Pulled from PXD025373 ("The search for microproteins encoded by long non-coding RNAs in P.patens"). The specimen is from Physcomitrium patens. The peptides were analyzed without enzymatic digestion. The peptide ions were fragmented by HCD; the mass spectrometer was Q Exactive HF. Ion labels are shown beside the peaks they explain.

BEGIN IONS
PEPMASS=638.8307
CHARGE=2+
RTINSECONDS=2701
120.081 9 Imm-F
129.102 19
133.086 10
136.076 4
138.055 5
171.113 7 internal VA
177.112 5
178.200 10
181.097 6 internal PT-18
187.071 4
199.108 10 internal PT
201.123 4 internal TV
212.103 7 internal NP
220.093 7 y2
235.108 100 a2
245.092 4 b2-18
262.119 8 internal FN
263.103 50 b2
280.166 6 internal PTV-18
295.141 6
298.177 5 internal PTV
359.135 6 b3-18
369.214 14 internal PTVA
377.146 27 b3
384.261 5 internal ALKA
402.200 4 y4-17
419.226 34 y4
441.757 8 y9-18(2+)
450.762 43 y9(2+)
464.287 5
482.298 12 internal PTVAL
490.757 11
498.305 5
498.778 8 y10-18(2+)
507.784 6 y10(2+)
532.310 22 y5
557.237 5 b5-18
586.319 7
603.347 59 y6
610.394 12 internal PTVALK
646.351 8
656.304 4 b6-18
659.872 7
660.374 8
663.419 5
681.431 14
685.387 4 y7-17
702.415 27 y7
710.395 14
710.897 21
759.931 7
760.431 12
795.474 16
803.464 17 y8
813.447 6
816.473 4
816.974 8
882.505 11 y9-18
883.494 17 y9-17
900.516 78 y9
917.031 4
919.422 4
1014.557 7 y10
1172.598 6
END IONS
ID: DFNPTVALKANS, 99%
Molecular formula: C56H89N15O19
Theoretical neutral mass: 1275.6459 Da
Precursor mass error: +0.7 ppm
Protein's organism: Physcomitrium patens
Observed mass: 1275.647 Da